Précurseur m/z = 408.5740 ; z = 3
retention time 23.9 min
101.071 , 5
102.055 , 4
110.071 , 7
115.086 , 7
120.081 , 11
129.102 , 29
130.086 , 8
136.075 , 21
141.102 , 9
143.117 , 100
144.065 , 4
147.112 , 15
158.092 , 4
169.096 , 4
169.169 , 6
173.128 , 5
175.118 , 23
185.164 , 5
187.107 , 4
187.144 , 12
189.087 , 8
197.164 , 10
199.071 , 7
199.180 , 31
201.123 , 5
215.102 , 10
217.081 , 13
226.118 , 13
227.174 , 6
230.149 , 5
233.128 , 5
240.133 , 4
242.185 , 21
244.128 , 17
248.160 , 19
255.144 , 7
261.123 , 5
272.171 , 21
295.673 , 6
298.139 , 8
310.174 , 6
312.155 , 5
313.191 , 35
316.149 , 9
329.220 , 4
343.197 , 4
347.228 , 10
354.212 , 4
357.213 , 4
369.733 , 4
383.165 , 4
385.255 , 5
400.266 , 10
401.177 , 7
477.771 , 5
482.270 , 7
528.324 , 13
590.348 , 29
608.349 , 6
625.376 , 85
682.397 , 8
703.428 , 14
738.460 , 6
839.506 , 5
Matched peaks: {"175.118": "y1", "272.171": "y2", "400.266": "y3", "528.324": "y4", "625.376": "y5", "313.191": "y5 2+", "738.460": "y6", "369.733": "y6 2+", "839.506": "y7", "477.771": "y8 2+", "158.092": "y1-NH3", "255.144": "y2-NH3", "608.349": "y5-NH3", "143.117": "a1", "242.185": "a2", "357.213": "a3", "187.107": "internal VD-CO", "189.087": "internal DT-CO", "199.071": "internal DT-H2O", "215.102": "internal VD", "217.081": "internal DT", "226.118": "internal PQ", "298.139": "internal VDT-H2O", "316.149": "internal VDT", "354.212": "internal PQK", "101.071": "imm. Q"}
Assignment: [Carbamidomethyl]-LVDTLPQKPR
Probability: 70%

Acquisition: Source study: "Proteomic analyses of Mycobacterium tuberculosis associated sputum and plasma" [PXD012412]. The study covers Mycobacterium tuberculosis and Homo sapiens. The protease used was trypsin. Tandem mass spectra were obtained on Q Exactive by means of HCD fragmentation.